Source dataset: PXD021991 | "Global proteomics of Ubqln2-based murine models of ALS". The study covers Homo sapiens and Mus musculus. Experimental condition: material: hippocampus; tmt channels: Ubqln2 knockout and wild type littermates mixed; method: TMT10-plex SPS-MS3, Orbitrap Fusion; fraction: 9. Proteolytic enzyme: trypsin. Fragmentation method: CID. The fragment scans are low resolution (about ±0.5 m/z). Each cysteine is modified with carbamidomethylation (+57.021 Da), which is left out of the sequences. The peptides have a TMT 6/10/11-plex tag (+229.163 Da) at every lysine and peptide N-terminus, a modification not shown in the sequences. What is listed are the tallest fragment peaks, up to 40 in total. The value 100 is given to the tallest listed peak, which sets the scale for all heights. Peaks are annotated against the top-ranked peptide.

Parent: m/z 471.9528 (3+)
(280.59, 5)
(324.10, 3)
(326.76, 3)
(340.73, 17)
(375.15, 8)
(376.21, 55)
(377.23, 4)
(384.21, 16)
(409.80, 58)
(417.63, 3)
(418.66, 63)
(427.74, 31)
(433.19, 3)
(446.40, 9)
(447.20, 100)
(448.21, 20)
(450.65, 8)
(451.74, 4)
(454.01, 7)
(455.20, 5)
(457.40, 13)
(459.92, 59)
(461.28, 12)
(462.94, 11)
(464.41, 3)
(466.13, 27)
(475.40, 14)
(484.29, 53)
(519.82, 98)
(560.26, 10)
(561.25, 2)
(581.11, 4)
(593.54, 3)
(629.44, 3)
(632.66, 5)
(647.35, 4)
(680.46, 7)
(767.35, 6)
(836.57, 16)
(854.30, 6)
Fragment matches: y1 +K = 376.21, y2 +A = 447.20, y3 +I = 560.26, y3²⁺ = 280.59, y4 +S = 647.35, y4²⁺ = 324.10, b3 +HVD = 581.11, b4²⁺ +V = 340.73, b5 +S = 767.35, b5²⁺ = 384.21, b6 +S = 854.30, b6²⁺ = 427.74, b7²⁺ +I = 484.29, b8²⁺ +A = 519.82, b5-H2O²⁺ = 375.15, b6-H2O²⁺ = 418.66, y1 iso1 = 377.23, y3 iso1 = 561.25
Rank 1: HVDVSSIAK (99%)
PTMs: only the fixed ones
Calculated monoisotopic mass: 1412.8393 Da
Precursor mass error: -1.9 ppm
Intensity explained: 62%
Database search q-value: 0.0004
From protein: Mitogen-activated protein kinase 10 (Mapk10, Q61831)
Protein's organism: Mus musculus